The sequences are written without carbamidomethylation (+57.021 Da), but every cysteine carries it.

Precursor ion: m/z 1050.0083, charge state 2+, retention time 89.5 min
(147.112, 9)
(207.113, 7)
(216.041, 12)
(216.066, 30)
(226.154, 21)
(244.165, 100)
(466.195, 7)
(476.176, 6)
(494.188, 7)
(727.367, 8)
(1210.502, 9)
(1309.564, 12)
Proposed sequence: YADGSYFDKYVTGQFIPK, good, 90%
Error: -1.3 ppm
Share of listed intensity explained: 75%
Backbone bonds with an ion: 5 of 17
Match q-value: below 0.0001
Neutral mass: 2098.002 Da
Order not shown by the fragments: Y1-S5, Y6-Y10, T12-I16
Explained peaks: 147.112 -> y1+; 207.113 -> a2+; 226.154 -> y2-H2O+; 244.165 -> y2+; 476.176 -> b5-H2O+; 494.188 -> b5+; 1210.502 -> b10+; 1309.564 -> b11+

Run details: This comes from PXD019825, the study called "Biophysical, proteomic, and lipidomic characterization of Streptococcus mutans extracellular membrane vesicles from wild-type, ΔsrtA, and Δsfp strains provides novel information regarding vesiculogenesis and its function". Species of origin: Streptococcus mutans serotype C. Bligh and Dyer protein extraction, trypsin/Lys-C digestion, nanoLC on C18 with a 260 min gradient, Q Exactive HF Orbitrap, label-free, data-dependent acquisition. Recorded for this sample: material: cytoplasmic membrane; medium: Terleckyj defined medium; genotype: srtA deletion. Proteins were proteolysed with trypsin. The experiment used Q Exactive HF as its mass spectrometer.